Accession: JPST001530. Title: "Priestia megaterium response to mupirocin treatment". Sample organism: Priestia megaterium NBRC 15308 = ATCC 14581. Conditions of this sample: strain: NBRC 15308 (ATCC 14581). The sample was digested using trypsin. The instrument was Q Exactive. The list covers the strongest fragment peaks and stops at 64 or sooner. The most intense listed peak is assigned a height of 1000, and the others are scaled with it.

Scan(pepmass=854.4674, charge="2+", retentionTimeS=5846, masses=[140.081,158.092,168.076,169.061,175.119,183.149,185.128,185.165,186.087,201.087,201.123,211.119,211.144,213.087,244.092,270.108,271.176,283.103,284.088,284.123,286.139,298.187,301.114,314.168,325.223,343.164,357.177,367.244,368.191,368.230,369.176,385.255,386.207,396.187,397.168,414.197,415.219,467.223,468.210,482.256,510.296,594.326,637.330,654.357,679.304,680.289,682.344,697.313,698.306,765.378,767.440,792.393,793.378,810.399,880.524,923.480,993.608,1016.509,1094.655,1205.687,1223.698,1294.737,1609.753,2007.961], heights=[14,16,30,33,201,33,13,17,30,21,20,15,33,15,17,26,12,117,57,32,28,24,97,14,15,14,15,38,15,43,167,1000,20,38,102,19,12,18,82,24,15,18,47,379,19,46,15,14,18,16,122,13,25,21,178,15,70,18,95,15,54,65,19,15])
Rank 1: QGDIAETILLPGDPLR - secure
Modifications: none
Calculated monoisotopic mass: 1706.9203 Da
Protein: Purine nucleoside phosphorylase DeoD-type (deoD, A0A0B6AX33)
Position in protein: 9-24
Species: Priestia megaterium
Fragment annotation: 385.26 -> y3; 654.36 -> y6; 175.12 -> y1; 880.52 -> y8; 767.44 -> y7; 283.10 -> b3-18; 397.17 -> b4-17; 301.11 -> b3; 1094.66 -> y10; 468.21 -> b5-17; 993.61 -> y9; 1294.74 -> y12; 284.09 -> b3-17; 1223.70 -> y11; 637.33 -> y6-17; 368.23 -> y3-17; 396.19 -> b4-18; 367.24 -> y3-18; 183.15 -> internal LP-28; 211.14 -> internal LP; 169.06 -> b2-17; 168.08 -> b2-18; 186.09 -> b2; 286.14 -> internal GDI; 270.11 -> internal PGD; 201.09 -> internal AE; 810.40 -> b8-18; 414.20 -> b4; 467.22 -> b5-18; 158.09 -> a2; 1205.69 -> y11-18; 213.09 -> internal DP; 923.48 -> b9-18; 357.18 -> internal GDIA; 697.31 -> b7-18; 314.17 -> internal IAE; 185.13 -> internal IA; 271.18 -> y2-17; 415.22 -> internal IAET